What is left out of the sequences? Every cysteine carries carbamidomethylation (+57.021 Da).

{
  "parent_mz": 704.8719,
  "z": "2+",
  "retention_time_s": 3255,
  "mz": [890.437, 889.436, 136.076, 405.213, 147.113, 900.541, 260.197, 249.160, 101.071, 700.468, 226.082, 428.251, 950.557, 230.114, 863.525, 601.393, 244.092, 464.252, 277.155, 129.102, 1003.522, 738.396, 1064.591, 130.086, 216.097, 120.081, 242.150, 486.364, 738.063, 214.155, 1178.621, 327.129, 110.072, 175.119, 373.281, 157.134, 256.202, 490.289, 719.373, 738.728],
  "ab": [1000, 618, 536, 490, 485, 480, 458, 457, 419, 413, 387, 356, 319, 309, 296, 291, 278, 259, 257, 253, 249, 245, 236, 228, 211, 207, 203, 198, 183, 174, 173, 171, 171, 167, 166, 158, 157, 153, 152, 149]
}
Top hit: ENTNSYVDLIIK - 0.99
Modifications: none; Elemental formula: C62H101N15O22; Calculated mass: 1407.7246 Da; Cleavages seen: 9 of 11; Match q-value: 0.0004; Protein match: CN hydrolase domain-containing protein (PSYICH_LOCUS14671, A0A9P0D7Q9); Species: Psylliodes chrysocephalus; Precursor neutral mass: 1407.729 Da; Order not fixed by the main ion series: E1-N2, Y6-V7
Marked peaks: 136.076 imm. Y | 147.113 y1 | 260.197 y2 | 226.082 b2-18 | 950.557 y8 | 863.525 y7 | 601.393 y5 | 244.092 b2 | 129.102 y1-18 | 1064.591 y9 | 130.086 y1-17 | 216.097 a2 | 486.364 y4 | 327.129 b3-18 | 373.281 y3

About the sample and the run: Sample source (organism): Psylliodes chrysocephalus. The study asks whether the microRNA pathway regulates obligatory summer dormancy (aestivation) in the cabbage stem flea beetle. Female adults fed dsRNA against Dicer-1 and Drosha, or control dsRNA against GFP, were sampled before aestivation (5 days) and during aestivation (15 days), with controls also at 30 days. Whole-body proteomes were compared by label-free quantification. Sample details: material: whole body, adult females (pool of 4). Proteolysis: trypsin. Instrument: Q Exactive; fragmentation: HCD.